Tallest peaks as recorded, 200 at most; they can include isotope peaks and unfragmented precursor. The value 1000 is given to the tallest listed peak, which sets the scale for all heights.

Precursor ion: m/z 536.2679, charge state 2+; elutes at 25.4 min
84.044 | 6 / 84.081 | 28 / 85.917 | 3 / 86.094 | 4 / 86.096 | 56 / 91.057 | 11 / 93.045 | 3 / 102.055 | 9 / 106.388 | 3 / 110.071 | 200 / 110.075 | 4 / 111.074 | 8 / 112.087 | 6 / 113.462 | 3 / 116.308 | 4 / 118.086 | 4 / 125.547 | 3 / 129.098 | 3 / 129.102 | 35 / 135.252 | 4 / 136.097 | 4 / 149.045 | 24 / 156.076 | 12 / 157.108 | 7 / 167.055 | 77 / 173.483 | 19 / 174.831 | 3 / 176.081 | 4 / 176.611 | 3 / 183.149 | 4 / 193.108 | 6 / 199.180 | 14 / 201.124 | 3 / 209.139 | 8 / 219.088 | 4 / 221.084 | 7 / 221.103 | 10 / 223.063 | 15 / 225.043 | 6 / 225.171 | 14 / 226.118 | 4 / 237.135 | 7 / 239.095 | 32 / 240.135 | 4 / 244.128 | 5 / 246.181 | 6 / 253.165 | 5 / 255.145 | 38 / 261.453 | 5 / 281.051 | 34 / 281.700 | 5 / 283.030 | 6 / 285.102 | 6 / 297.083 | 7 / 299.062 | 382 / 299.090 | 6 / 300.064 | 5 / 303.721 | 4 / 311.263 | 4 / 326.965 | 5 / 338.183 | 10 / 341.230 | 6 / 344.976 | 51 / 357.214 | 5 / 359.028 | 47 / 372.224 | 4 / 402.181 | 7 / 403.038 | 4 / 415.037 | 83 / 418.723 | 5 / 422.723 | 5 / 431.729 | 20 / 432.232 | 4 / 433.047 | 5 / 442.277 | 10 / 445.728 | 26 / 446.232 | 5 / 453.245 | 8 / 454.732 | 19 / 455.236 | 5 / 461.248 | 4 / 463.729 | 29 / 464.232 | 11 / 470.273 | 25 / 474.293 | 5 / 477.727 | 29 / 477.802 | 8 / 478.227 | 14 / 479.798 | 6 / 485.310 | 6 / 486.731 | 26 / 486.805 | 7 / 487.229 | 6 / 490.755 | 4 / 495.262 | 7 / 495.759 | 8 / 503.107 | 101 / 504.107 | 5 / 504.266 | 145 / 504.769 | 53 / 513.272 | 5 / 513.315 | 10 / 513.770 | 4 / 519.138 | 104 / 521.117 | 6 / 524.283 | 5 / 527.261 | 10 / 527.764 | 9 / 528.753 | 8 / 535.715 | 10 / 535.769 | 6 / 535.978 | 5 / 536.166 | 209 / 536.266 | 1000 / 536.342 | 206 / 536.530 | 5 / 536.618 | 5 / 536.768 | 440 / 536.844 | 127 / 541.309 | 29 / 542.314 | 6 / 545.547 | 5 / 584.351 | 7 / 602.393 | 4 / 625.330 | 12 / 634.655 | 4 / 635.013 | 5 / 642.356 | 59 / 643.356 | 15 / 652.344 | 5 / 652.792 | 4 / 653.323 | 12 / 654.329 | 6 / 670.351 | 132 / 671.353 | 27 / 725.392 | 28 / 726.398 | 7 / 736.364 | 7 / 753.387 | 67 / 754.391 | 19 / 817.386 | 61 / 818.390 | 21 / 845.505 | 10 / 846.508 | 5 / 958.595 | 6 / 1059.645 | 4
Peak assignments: immonium E-H2O at 84.04, immonium L/I at 86.10, immonium E at 102.06, immonium H at 110.07, immonium H 13C at 111.07, immonium R-NH3 at 112.09, y1 at 118.09, y2-H2O at 237.14, b2-NH3 at 253.17, y2 at 255.15, y3-CH4SO at 338.18, b3 at 341.23, y3 at 402.18, a4 at 442.28, b4-NH3 at 453.25, b4 at 470.27, b8(2+) at 477.73, b8(2+) 13C at 478.23, precursor-CH4SO(2+) at 504.27, precursor-CH4SO(2+) 13C at 504.77, a5 at 513.32, b5-NH3 at 524.28, precursor-H2O(2+) at 527.26, precursor-H2O(2+) 13C at 527.76, precursor(2+) at 536.27, b5 at 541.31, b5 13C at 542.31, a6 at 642.36, a6 13C at 643.36, b6-H2O at 652.34, b6-NH3 at 653.32, b6-NH3 13C at 654.33, b6 at 670.35, b6 13C at 671.35, b7-CH4SO at 753.39, b7-CH4SO 13C at 754.39, b7 at 817.39, b7 13C at 818.39
Hits:
  RLAEAEM[Oxidation]HV | 99%
Elemental formula: C44H74N14O15S | Monoisotopic mass: 1070.5179 Da | Mass error: +3.1 ppm | Share of listed intensity explained: 45% | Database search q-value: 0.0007 | Protein: ELKS/Rab6-interacting/CAST family member 1 (ERC1, Q8IUD2) | Species: Homo sapiens | Order not shown by the fragments: R1-A3

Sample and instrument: This one is from Homo sapiens. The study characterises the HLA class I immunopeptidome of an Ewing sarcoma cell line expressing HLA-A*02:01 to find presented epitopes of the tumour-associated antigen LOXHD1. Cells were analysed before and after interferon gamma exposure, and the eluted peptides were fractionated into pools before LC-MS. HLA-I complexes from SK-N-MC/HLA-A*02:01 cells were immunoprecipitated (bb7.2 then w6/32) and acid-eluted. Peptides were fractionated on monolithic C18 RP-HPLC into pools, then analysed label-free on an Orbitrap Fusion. Recorded for this sample: run type: fraction series; strain: SK-N-MC expressing HLA-A*02:01; material: cells; health: Ewing sarcoma; treatment: interferon gamma; dose: 100 IU/mL; time: 24 h; extract: HLA class I peptides (bb7.2 immunoprecipitation); fraction: 5. No protease digestion was performed before the peptides were measured. Peptides were fragmented with HCD and the spectra were recorded on Orbitrap Fusion.